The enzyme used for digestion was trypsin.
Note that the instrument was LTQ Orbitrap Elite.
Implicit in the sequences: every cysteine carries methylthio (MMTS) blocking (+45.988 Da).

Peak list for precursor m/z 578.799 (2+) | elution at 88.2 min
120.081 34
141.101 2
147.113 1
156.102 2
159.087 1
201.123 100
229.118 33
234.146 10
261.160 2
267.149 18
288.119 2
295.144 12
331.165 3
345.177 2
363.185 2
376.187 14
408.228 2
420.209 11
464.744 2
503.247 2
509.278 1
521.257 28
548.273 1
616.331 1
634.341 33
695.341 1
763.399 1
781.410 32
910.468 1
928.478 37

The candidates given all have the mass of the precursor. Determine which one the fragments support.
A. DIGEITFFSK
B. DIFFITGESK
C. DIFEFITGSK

DIFFITGESK, choice B.

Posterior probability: 99%
Assignments:
147.113  y1
234.146  y2
363.185  y3
420.209  y4
521.257  y5
634.341  y6
781.410  y7
928.478  y8
464.744  y8^2
229.118  b2
376.187  b3
345.177  y3-18
503.247  y5-18
616.331  y6-18
763.399  y7-18
910.468  y8-18
201.123  a2
261.160  internal IF
267.149  internal FF-28
288.119  internal TGE
295.144  internal FF
408.228  internal IFF
509.278  internal FFIT
120.081  Imm-F